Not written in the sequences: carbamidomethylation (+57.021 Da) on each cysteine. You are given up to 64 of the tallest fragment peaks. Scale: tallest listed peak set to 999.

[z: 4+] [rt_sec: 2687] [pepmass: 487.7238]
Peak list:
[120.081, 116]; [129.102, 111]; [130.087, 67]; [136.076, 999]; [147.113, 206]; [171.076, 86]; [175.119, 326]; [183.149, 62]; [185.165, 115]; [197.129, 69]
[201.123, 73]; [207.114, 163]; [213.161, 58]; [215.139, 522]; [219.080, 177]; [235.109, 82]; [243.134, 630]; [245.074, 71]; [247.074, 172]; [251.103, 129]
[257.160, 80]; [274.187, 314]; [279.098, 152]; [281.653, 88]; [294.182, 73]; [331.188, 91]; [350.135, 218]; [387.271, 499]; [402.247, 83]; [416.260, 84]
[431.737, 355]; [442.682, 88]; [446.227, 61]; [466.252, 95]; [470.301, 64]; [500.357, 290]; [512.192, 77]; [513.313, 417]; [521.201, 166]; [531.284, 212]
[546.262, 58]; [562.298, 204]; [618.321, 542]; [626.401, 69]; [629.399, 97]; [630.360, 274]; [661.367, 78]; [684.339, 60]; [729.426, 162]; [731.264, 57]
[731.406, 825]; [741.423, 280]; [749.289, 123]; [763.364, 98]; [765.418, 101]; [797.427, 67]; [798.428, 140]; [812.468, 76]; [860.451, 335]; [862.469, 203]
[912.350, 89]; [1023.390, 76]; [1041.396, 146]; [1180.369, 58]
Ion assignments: 175.119 (y1 +R); 274.187 (y2 +V); 387.271 (y3 +I); 500.357 (y4 +L); 629.399 (y5 +E); 749.289 (b6); 912.350 (b7 +Y); 1041.396 (b8 +E); 521.201 (b8++); 257.160 (y2-NH3); 1023.390 (b8-H2O); 512.192 (b8-H2O++); 136.076 (imm(Y))
Best match: EHHTDEYEYDELIVR (prob. 99%)
Mods: none
Monoisotopic mass: 1946.8646 Da
Precursor error: +0.7 ppm
Intensity explained: 27%
Backbone bonds with an ion: 8 of 14
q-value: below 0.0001
Source protein: Protein-glutamine gamma-glutamyltransferase K (TGM1, P22735)
Protein positions: 128-142
Organism: Homo sapiens
Measured neutral mass: 1946.866 Da
Another precursor seems to contribute: M(ox)KPVPDLVPGNFK/3 at m/z 486.60, with 147.113 (y1); 294.182 (y2); 562.298 (y5); 661.367 (y6); 684.339 (b6); 797.427 (b7)

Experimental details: The origin of the sample is Homo sapiens. Sample details: material: skin. Proteolysis was carried out with trypsin. Measured on Orbitrap Exploris 480 (HCD).